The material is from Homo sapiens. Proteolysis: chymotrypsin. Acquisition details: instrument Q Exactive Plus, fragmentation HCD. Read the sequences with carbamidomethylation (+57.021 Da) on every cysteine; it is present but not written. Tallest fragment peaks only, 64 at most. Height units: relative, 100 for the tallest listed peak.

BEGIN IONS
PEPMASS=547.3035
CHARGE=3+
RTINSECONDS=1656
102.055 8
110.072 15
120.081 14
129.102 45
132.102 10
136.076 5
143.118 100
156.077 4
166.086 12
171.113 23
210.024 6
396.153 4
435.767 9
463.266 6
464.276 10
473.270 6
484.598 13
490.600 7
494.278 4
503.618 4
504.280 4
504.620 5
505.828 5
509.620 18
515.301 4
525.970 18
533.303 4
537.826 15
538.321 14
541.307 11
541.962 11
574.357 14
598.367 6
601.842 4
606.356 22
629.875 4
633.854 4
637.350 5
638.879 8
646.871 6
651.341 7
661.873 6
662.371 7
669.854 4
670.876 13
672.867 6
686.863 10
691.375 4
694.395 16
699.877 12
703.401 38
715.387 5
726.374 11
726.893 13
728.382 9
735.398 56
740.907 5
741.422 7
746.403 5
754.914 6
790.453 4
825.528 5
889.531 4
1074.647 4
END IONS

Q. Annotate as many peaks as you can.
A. [(132.102, "y1"), (662.371, "y6"), (790.453, "y7"), (889.531, "y8"), (1074.647, "y10"), (537.826, "y10++"), (606.356, "y11++"), (670.876, "y12++"), (735.398, "y13++"), (490.600, "y13+++"), (171.113, "b2"), (669.854, "b12++"), (754.914, "b14++"), (598.367, "y6-CH4SO"), (825.528, "y8-CH4SO"), (505.828, "y10-CH4SO++"), (574.357, "y11-CH4SO++"), (638.879, "y12-CH4SO++"), (661.873, "y12-H2O++"), (703.401, "y13-CH4SO++"), (726.893, "y13-NH3++"), (143.118, "a2"), (525.970, "prec-CH4SO+++"), (541.307, "prec-H2O+++"), (396.153, "int EEH"), (102.055, "Imm-E"), (110.072, "Imm-H")]

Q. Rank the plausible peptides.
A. GIEEHGKVKM[Oxidation]RGGLL, probability 0.99